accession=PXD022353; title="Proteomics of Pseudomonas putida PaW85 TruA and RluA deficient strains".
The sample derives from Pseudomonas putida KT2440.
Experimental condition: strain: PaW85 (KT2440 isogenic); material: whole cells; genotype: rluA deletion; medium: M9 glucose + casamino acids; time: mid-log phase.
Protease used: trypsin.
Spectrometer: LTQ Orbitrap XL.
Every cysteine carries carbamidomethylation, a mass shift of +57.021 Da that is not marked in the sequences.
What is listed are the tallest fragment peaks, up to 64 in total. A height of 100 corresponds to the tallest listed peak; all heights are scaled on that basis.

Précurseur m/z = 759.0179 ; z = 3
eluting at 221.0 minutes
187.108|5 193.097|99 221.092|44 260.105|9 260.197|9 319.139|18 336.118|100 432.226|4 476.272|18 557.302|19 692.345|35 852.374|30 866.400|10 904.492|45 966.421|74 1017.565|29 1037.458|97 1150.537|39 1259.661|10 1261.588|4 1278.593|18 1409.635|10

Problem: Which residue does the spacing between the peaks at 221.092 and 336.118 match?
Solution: The gap comes to 115.026. The residue that fits is aspartate (D), residue mass 115.027.

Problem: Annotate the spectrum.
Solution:
y2 +IK: 260.197
y4 +SE: 476.272
y6 +SE: 692.345
y7 +C: 852.374
y8 +N: 966.421
y9 +A: 1037.458
y10 +I: 1150.537
y11 +Q: 1278.593
y12 +M: 1409.635
b2 +GY: 221.092
b3 +D: 336.118
b8: 866.400
a2: 193.097
int MQ: 260.105
int GFN: 319.139
int GFNL: 432.226

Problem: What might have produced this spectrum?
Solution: GYDVGFNLMQIANCSESEIK, 99%

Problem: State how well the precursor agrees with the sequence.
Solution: The m/z should be 759.0172 in theory, so the error is +1.0 ppm.

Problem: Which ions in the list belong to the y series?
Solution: y2, y4, y6, y7, y8, y9, y10, y11 and y12.